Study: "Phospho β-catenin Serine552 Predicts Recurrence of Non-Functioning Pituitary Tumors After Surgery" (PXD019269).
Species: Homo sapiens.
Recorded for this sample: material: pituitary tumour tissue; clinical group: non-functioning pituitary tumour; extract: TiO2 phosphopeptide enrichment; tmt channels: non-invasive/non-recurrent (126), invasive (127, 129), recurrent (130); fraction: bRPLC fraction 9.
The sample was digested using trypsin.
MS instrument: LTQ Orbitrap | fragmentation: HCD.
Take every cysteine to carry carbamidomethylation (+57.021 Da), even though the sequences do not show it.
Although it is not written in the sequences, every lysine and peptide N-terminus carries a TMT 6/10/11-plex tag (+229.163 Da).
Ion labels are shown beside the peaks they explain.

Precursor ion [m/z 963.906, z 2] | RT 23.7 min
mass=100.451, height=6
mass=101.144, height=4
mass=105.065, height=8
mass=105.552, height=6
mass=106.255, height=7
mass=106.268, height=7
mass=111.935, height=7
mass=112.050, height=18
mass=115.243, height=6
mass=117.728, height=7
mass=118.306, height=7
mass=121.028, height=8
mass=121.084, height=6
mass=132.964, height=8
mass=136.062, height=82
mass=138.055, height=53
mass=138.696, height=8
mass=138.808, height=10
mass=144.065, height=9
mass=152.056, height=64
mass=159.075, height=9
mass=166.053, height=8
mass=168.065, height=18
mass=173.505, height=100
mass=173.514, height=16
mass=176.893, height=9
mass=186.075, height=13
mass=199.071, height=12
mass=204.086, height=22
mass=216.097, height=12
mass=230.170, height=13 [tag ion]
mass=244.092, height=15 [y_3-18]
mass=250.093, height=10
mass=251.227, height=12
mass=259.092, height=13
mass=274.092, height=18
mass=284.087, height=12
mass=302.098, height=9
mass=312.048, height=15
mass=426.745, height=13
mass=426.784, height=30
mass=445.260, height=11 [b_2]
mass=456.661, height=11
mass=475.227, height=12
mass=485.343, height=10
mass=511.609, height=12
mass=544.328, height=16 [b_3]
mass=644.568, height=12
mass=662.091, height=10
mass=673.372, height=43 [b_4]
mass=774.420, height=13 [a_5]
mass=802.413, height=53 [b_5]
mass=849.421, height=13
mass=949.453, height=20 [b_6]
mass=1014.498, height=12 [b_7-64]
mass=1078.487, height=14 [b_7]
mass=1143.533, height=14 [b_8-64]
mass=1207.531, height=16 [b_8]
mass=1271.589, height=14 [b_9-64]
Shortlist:
1) QSVEEM(+15.99)EEQSQDADG (99%)
Molecular formula: C72[13C]4H120N19[15N]O36S
Monoisotopic mass: 1925.7999 Da
Matched intensity: 25%
Protein match: ADP-ribose glycohydrolase MACROD2 (MACROD2, A1Z1Q3)
Species: Homo sapiens
Specificity: one end was not made by the enzyme
Order not shown by the fragments: Q1-S2, Q9-G15